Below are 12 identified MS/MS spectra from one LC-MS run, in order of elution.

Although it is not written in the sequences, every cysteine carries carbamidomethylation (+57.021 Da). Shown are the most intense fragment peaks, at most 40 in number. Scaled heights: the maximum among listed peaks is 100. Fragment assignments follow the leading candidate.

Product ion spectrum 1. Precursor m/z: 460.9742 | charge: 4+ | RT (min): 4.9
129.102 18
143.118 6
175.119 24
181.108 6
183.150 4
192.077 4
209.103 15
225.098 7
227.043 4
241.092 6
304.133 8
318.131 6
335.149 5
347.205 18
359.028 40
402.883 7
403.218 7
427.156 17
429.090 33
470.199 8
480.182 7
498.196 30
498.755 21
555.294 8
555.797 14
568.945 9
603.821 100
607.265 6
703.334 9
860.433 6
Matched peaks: 175.119 [y1+]; 347.205 [y3+]; 703.334 [y7+]; 498.755 [y9++]; 555.294 [y10++]; 603.821 [y11++]; 402.883 [y11+++]; 225.098 [b2+]; 427.156 [b4+]; 498.196 [b5+]; 318.131 [b6++]; 480.182 [b5-H2O+]; 470.199 [a5+]; 181.108 [internal AH-CO]; 209.103 [internal AH]; 403.218 [y11+++ isotope]
Assignment: HSSDAHPLHRPGSDTAR
Estimated probability: 0.99

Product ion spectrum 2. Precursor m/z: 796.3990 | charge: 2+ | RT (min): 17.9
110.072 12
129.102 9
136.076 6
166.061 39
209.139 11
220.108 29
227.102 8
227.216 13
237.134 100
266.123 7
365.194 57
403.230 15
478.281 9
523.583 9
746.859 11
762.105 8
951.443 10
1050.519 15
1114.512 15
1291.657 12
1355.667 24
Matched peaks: 403.230 [y4+]; 951.443 [y9+]; 1114.512 [y10+]; 1355.667 [y12+]; 746.859 [y13++]; 237.134 [b2+]; 365.194 [b3+]; 478.281 [b4+]; 129.102 [y1-H2O+]; 1050.519 [y10-CH4SO+]; 1291.657 [y12-CH4SO+]; 209.139 [a2+]; 266.123 [internal HQ]; 110.072 [Imm-H]; 136.076 [Imm-Y]
Assignment: VHQIYSSM[+15.9949]QVGQAK
Estimated probability: 0.90

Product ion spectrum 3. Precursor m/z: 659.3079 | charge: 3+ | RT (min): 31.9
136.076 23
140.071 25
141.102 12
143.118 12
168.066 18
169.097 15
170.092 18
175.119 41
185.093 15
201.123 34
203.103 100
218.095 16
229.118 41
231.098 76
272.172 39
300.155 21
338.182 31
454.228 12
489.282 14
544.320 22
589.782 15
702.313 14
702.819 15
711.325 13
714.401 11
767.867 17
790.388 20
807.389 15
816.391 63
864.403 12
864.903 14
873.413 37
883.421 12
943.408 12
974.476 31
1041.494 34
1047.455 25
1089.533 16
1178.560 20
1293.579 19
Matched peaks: 175.119 [y1+]; 489.282 [y4+]; 883.421 [y8+]; 1041.494 [y10+]; 1178.560 [y11+]; 589.782 [y11++]; 1293.579 [y12+]; 711.325 [y13++]; 767.867 [y14++]; 816.391 [y15++]; 873.413 [y16++]; 231.098 [b2+]; 702.313 [y13-H2O++]; 807.389 [y15-H2O++]; 864.403 [y16-H2O++]; 864.903 [y16-NH3++]; 203.103 [a2+]; 201.123 [internal SL]; 454.228 [internal ENPI]; 136.076 [Imm-Y]; 702.819 [y13-H2O++ isotope]
Assignment: TENPIQDHGTSGSYNSLR
Estimated probability: 0.99

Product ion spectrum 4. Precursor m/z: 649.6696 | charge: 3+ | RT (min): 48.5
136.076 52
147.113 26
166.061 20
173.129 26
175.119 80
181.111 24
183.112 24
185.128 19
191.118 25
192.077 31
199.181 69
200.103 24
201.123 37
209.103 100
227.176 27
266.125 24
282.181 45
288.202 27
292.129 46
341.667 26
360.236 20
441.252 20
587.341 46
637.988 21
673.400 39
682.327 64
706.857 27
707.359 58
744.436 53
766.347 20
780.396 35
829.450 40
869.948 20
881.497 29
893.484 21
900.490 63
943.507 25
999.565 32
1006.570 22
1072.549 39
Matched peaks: 175.119 [y1+]; 673.400 [y7+]; 744.436 [y8+]; 881.497 [y9+]; 441.252 [y9++]; 869.948 [y18++]; 209.103 [b2+]; 266.125 [b3+]; 181.111 [a2+]; 200.103 [internal GAA]
Assignment: AHGAALMVDEAHATGVLGAR
Estimated probability: 0.90

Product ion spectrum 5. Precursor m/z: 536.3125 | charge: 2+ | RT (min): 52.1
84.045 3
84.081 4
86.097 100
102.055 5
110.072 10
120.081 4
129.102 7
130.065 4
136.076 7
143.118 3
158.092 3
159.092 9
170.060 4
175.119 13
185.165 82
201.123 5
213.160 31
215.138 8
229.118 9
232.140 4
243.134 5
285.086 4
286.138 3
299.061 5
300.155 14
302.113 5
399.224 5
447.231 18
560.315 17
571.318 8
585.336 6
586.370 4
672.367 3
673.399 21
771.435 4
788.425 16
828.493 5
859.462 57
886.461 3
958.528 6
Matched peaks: 175.119 [y1+]; 232.140 [y2+]; 447.231 [y4+]; 560.315 [y5+]; 673.399 [y6+]; 788.425 [y7+]; 859.462 [y8+]; 958.528 [y9+]; 213.160 [b2+]; 399.224 [b4+]; 158.092 [y1-NH3+]; 185.165 [a2+]; 201.123 [internal LS]; 229.118 [internal DL]; 286.138 [internal VAD]; 300.155 [internal ADL]; 84.045 [Imm-Q-NH3]; 86.097 [Imm-L/I]
Assignment: LVADLLSQGR
Estimated probability: 0.99
Probable co-eluting peptide: WDVTPEIGR, 2+, precursor 536.78. Ions: 302.113 [b2+]; 571.318 [y5+]; 672.367 [y6+]; 771.435 [y7+]; 886.461 [y8+]

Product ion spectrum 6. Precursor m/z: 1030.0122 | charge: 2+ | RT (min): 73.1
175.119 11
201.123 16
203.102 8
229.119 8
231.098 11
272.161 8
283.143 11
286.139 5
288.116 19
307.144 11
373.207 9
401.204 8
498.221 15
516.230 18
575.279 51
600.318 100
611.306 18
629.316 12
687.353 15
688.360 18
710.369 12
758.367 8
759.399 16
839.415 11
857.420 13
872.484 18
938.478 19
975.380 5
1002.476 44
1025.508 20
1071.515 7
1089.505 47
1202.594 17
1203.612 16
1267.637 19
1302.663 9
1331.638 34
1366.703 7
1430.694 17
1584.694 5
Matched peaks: 307.144 [y2+]; 600.318 [y5+]; 687.353 [y6+]; 1002.476 [y9+]; 1089.505 [y10+]; 1202.594 [y11+]; 1331.638 [y12+]; 1430.694 [y13+]; 231.098 [b2+]; 288.116 [b3+]; 401.204 [b4+]; 516.230 [b5+]; 629.316 [b6+]; 857.420 [b8+]; 938.478 [y9-CH4SO+]; 1025.508 [y10-CH4SO+]; 1267.637 [y12-CH4SO+]; 1366.703 [y13-CH4SO+]; 498.221 [b5-H2O+]; 611.306 [b6-H2O+]; 710.369 [b7-H2O+]; 839.415 [b8-H2O+]; 203.102 [a2+]; 373.207 [a4+]; 201.123 [internal IS]; 229.119 [internal LD]; 286.139 [internal GLD]
Assignment: TEGLDLVEISPM[+15.9949]ASPPVCK
Estimated probability: 0.99

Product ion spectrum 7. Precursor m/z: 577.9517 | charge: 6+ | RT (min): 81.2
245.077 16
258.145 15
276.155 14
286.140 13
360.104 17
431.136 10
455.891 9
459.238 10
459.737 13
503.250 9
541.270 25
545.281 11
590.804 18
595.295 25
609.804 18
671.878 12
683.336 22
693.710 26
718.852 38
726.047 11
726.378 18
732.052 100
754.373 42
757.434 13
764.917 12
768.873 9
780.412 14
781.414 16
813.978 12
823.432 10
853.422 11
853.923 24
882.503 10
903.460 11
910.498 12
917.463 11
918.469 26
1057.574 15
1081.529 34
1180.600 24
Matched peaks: 595.295 [y5+]; 780.412 [y7+]; 917.463 [y8+]; 459.238 [y8++]; 545.281 [y10++]; 609.804 [y11++]; 683.336 [y12++]; 455.891 [y12+++]; 718.852 [y13++]; 754.373 [y14++]; 503.250 [y14+++]; 918.469 [b8+]; 459.737 [b8++]; 1081.529 [b9+]; 541.270 [b9++]; 1180.600 [b10+]; 590.804 [b10++]; 245.077 [internal DE]; 286.140 [internal VAD]; 360.104 [internal DED]
Assignment: TDLRPTYAYVFVADEDVAAFEATHGKPHGER
Estimated probability: 0.90

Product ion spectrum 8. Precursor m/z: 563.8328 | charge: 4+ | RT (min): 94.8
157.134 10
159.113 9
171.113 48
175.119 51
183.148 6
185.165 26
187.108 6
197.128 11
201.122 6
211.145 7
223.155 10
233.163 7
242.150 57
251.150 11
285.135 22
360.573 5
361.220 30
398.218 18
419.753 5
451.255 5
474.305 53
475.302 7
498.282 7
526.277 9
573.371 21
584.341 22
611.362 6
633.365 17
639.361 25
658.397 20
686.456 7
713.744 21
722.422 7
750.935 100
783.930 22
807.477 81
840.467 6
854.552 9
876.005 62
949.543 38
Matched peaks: 175.119 [y1+]; 361.220 [y3+]; 474.305 [y4+]; 573.371 [y5+]; 686.456 [y6+]; 854.552 [y8+]; 658.397 [y12++]; 722.422 [y13++]; 750.935 [y14++]; 807.477 [y15++]; 876.005 [y16++]; 584.341 [y16+++]; 949.543 [y17++]; 633.365 [y17+++]; 713.744 [y20+++]; 171.113 [b2+]; 242.150 [b3+]; 639.361 [b6+]; 783.930 [b15++]; 840.467 [b16++]; 611.362 [a6+]; 159.113 [internal SV-CO]; 187.108 [internal SV]; 201.122 [internal LS]; 223.155 [internal HL-CO]; 251.150 [internal HL]; 285.135 [internal FH]; 398.218 [internal LFH]
Assignment: LGALFHLGQGTRFPALVLSVR
Estimated probability: 0.99

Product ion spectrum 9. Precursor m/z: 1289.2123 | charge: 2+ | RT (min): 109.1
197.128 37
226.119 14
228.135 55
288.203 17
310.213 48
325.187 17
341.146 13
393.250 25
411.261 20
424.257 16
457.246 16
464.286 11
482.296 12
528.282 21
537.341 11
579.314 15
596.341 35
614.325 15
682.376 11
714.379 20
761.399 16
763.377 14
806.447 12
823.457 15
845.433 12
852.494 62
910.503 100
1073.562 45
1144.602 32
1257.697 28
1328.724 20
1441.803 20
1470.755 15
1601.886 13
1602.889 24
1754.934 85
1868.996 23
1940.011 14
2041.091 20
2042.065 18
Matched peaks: 457.246 [y3+]; 528.282 [y4+]; 714.379 [y6+]; 910.503 [y8+]; 1073.562 [y9+]; 1144.602 [y10+]; 1257.697 [y11+]; 1328.724 [y12+]; 1441.803 [y13+]; 1754.934 [y16+]; 1868.996 [y17+]; 1940.011 [y18+]; 2041.091 [y19+]; 228.135 [b2+]; 325.187 [b3+]; 424.257 [b4+]; 537.341 [b5+]; 823.457 [b8+]; 806.447 [b8-NH3+]; 197.128 [internal PV]; 226.119 [internal QP]; 310.213 [internal PVL]; 411.261 [internal PVLT]; 482.296 [internal PVLTA]; 596.341 [internal PVLTAN]
Assignment: VQPVLTANPSELALAYPVSVAYFK
Estimated probability: 0.90

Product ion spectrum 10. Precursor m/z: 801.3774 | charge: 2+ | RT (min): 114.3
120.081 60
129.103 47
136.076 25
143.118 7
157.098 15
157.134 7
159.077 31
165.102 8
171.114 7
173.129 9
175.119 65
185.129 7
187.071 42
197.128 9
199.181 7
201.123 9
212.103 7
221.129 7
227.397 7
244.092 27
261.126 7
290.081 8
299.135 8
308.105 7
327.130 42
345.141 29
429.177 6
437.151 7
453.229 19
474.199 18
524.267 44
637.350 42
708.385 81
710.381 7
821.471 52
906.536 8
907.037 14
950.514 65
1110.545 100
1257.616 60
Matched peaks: 175.119 [y1+]; 453.229 [y3+]; 524.267 [y4+]; 637.350 [y5+]; 708.385 [y6+]; 821.471 [y7+]; 950.514 [y8+]; 1110.545 [y9+]; 1257.616 [y10+]; 187.071 [b2+]; 244.092 [b3+]; 345.141 [b4+]; 327.130 [b4-H2O+]; 474.199 [b5-H2O+]; 159.077 [a2+]; 157.134 [internal IA-CO]; 185.129 [internal IA]; 290.081 [internal CE]; 308.105 [internal FC]; 437.151 [internal FCE]; 120.081 [Imm-F]
Assignment: DAGTFCEIALAFMR
Estimated probability: 0.99

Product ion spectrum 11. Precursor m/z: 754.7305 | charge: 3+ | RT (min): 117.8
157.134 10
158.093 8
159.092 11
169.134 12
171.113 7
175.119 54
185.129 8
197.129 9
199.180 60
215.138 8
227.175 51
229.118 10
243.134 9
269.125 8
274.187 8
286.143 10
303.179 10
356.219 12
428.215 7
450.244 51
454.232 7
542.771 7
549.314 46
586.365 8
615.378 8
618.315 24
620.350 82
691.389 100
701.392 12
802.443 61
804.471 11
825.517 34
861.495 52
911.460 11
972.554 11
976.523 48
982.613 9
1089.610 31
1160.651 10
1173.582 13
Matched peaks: 175.119 [y1+]; 303.179 [y2+]; 450.244 [y3+]; 549.314 [y4+]; 620.350 [y5+]; 691.389 [y6+]; 804.471 [y7+]; 861.495 [y8+]; 976.523 [y9+]; 1089.610 [y10+]; 1160.651 [y11+]; 227.175 [b2+]; 356.219 [b3+]; 618.315 [b5+]; 1173.582 [b11+]; 158.093 [y1-NH3+]; 199.180 [a2+]; 157.134 [internal AL-CO]; 171.113 [internal GL]; 185.129 [internal AL]; 215.138 [internal LE-CO]; 229.118 [internal LD]; 243.134 [internal LE]; 286.143 [internal LDG]
Assignment: ILEFDPTNATALDGLAAVFQR
Estimated probability: 0.99
Probable co-eluting peptide: STWNFHLGGEYGITDALQVR, 3+, precursor 755.37. Ions: 274.187 [y2+]; 586.365 [y5+]; 701.392 [y6+]; 802.443 [y7+]; 972.554 [y9+]

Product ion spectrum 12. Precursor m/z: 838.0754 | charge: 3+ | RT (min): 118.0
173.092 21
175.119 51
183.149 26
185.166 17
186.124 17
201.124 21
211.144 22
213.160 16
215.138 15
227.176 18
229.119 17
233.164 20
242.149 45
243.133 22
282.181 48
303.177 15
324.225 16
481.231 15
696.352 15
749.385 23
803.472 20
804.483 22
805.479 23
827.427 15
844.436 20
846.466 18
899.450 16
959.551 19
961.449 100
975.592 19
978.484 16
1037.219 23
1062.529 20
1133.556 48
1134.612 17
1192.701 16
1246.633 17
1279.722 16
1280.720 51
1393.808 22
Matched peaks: 175.119 [y1+]; 749.385 [y7+]; 961.449 [y9+]; 481.231 [y9++]; 1133.556 [y11+]; 1246.633 [y12+]; 243.133 [b2+]; 1062.529 [y20-NH3++]; 215.138 [a2+]
Assignment: IEEGFLDFDTVIATPDMMGVVGR
Estimated probability: 0.90

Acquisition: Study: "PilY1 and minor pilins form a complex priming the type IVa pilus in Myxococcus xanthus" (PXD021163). The sample originates from Myxococcus xanthus DK 1622. Conditions of this sample: strain: DK1622 derivative. Digestion: trypsin. Note that the instrument was Q Exactive.